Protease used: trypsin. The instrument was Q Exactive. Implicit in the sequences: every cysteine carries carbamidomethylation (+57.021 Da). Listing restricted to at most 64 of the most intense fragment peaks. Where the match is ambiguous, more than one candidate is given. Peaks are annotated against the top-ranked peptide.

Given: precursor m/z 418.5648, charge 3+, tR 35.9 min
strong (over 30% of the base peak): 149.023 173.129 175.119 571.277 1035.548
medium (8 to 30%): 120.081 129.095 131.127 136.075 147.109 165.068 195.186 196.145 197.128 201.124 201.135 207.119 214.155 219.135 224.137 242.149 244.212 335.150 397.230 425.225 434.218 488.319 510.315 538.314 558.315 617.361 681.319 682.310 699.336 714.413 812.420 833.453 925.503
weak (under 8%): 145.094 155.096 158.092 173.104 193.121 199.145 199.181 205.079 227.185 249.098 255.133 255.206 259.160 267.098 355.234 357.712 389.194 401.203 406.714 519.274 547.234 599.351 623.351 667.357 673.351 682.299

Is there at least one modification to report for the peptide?
No.

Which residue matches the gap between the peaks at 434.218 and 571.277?
Observed 137.059, residue mass 137.059, matched to histidine (H).

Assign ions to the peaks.
175.12 is y(1) | 335.15 is y(2) | 434.22 is y(3) | 571.28 is y(4) | 699.34 is y(5) | 812.42 is y(6) | 406.71 is y(6) 2+ | 925.50 is y(7) | 201.12 is b(2) | 158.09 is y(1)-NH3 | 682.31 is y(5)-NH3 | 173.13 is a(2) | 355.23 is int LQL

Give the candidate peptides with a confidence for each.
SLQLLQHVCR (prob. 99%)

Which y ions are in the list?
y1, y2, y3, y4, y5, y6 and y7.